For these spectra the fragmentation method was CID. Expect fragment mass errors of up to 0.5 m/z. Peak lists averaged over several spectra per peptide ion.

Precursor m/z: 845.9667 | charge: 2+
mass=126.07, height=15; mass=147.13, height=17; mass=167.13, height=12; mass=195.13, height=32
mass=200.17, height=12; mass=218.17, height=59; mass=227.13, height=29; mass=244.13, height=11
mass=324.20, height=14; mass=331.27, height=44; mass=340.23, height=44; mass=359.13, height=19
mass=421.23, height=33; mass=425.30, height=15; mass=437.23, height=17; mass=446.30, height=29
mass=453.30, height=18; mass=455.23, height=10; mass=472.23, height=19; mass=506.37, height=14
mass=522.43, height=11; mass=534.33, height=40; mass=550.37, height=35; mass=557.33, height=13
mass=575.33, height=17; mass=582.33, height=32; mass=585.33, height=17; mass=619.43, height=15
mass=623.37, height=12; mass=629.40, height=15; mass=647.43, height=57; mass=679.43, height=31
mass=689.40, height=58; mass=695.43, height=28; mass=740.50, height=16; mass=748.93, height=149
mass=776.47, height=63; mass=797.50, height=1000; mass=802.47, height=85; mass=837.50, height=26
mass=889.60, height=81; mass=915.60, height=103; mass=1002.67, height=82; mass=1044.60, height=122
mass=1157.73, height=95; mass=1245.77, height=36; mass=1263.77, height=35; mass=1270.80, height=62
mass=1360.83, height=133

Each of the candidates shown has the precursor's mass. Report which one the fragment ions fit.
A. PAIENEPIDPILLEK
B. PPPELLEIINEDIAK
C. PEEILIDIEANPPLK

Best fit: B
A count of matched b and y ions gives 2 for A, 23 for B and 5 for C.

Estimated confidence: almost certain, 99%
Assignments:
  147.13 y1
  167.13 a2
  195.13 b2
  200.17 y2-H2O
  218.17 y2
  331.27 y3
  421.23 b4
  446.30 y4
  534.33 b5
  575.33 y5
  629.40 b6-H2O
  647.43 b6
  689.40 y6
  748.93 y13^2
  776.47 b7
  797.50 y14^2
  802.47 y7
  889.60 b8
  915.60 y8
  1002.67 b9
  1044.60 y9
  1157.73 y10
  1245.77 b11
  1270.80 y11
  1360.83 b12